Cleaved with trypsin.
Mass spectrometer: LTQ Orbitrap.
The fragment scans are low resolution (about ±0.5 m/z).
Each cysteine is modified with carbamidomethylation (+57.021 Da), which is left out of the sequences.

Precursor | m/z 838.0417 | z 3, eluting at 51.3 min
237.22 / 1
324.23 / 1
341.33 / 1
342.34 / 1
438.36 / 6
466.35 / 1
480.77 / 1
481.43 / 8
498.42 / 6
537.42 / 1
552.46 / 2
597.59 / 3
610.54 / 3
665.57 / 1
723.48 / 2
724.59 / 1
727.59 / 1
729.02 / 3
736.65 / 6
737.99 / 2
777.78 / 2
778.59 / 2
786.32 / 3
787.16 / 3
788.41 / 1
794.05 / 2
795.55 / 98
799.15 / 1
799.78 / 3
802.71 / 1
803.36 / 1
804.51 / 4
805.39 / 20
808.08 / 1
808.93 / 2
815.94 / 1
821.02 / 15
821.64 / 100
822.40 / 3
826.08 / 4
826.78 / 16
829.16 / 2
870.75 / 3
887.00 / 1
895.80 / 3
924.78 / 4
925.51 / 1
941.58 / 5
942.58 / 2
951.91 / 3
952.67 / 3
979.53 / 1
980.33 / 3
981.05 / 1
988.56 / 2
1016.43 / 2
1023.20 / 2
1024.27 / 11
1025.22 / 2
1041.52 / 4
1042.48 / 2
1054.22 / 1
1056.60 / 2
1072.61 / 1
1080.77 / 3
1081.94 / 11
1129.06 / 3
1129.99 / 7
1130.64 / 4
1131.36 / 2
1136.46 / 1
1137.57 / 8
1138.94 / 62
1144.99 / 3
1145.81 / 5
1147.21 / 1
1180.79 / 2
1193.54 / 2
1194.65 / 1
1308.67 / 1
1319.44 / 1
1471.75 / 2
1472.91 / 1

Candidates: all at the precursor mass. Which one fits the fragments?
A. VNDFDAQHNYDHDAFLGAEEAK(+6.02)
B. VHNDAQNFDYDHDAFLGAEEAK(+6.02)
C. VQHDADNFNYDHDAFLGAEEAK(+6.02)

B

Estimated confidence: confident
Fragment annotation: 723.48 -> y7; 724.59 -> y7 isotope; 729.02 -> b12^2+; 736.65 -> y13^2+; 786.32 -> b13^2+; 805.39 -> y21^3+; 821.64 -> b14^2+; 941.58 -> y9; 942.58 -> y9 isotope; 951.91 -> b16^2+; 1024.27 -> y18^2+ or b9-17; 1041.52 -> b9; 1042.48 -> b9 isotope; 1056.60 -> y10; 1080.77 -> b19^2+; 1081.94 -> y19^2+; 1138.94 -> y20^2+; 1144.99 -> b20^2+; 1193.54 -> y11; 1194.65 -> y11 isotope